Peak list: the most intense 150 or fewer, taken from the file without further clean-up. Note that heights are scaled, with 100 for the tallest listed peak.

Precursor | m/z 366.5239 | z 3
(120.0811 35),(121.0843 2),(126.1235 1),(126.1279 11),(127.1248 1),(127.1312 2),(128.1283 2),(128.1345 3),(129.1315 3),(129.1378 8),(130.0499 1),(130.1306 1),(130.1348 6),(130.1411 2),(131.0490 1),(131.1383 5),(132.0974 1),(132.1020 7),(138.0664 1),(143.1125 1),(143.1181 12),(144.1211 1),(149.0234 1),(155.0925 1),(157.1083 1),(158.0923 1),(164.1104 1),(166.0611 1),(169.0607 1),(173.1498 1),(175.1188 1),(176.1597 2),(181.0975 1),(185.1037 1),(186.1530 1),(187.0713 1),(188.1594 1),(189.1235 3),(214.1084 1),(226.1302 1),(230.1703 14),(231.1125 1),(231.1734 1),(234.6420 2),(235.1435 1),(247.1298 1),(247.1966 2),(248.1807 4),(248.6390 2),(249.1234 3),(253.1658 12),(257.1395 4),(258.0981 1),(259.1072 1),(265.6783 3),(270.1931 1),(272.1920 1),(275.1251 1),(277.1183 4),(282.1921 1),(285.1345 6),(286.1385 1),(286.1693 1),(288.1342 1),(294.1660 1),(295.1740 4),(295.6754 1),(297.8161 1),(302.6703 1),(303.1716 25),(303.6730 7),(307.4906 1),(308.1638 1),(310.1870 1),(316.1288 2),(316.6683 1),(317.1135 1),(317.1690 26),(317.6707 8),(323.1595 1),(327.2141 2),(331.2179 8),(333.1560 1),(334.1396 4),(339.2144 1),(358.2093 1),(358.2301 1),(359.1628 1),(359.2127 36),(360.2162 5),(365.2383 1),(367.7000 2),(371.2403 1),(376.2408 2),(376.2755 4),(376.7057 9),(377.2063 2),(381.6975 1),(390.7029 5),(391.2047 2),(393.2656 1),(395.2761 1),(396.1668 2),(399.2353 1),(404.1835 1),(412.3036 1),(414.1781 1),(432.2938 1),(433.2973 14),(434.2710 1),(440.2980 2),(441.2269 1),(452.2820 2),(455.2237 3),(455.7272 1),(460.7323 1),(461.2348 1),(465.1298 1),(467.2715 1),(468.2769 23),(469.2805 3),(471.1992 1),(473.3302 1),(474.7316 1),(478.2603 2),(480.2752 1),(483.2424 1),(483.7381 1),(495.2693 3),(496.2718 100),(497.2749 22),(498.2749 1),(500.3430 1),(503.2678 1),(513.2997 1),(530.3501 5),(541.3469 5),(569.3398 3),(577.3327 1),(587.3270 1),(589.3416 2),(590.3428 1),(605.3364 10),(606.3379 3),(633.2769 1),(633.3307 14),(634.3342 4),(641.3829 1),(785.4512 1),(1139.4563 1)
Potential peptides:
- [TMT6plex]-EHHFEGI (fairly high, 95%)
Elemental formula: C47[13C]4H73N12[15N]O14
Calculated monoisotopic mass: 1096.5504 Da
Error: -0.5 ppm
Intensity explained: 71%
Cleavages seen: 6 of 6
Specificity: one end was not made by the enzyme
Stretches of unproven order: none
Annotation: immonium F (120.0811) | immonium F iso1 (121.0843) | tag reporter (126.1235) | tag reporter (126.1279) | tag reporter (127.1248) | tag reporter (127.1312) | tag reporter (128.1283) | tag reporter (128.1345) | tag reporter (129.1315) | tag reporter (129.1378) | tag reporter (130.1306) | tag reporter (130.1348) | tag reporter (130.1411) | tag reporter (131.1383) | y(1) (132.1020) | int. EG-H2O (169.0607) | int. EG (187.0713) | y(2) (189.1235) | intact tag (230.1703) | intact tag iso1 (231.1734) | int. HH-CO (247.1298) | b(2)^2 (248.6390) | int. FE-CO (249.1234) | int. HF-CO (257.1395) | int. FE-H2O (259.1072) | int. HH (275.1251) | int. FE (277.1183) | int. HF (285.1345) | int. HF iso1 (286.1385) | b(3)-H2O^2 (308.1638) | int. FEG-H2O (316.1288) | b(3)^2 (317.1690) | b(3)^2 iso1 (317.6707) | a(1) (331.2179) | int. FEG (334.1396) | b(1) (359.2127) | b(1) iso1 (360.2162) | b(4)-H2O^2 (381.6975) | b(4)^2 (390.7029) | b(4)^2 iso1 (391.2047) | int. HFE-H2O (396.1668) | int. HFE (414.1781) | b(5)^2 (455.2237) | b(5)^2 iso1 (455.7272) | a(2) (468.2769) | a(2) iso1 (469.2805) | int. HFEG (471.1992) | b(6)-H2O^2 (474.7316) | b(2)-H2O (478.2603) | b(6)^2 (483.7381) | b(2) (496.2718) | b(2) iso1 (497.2749) | b(2) iso2 (498.2749) | a(3) (605.3364) | a(3) iso1 (606.3379) | b(3) (633.3307) | b(3) iso1 (634.3342)

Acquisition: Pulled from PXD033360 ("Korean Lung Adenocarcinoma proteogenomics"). Derived from Homo sapiens. Sample details: material: lung tissue; clinical group: never-smoker lung adenocarcinoma without EGFR or ALK alteration; extract: tryptic peptides, high-pH reversed-phase fraction, global proteome; fraction: 13. Proteins were cut into peptides with trypsin. MS2 spectra: HCD, acquired on Q Exactive.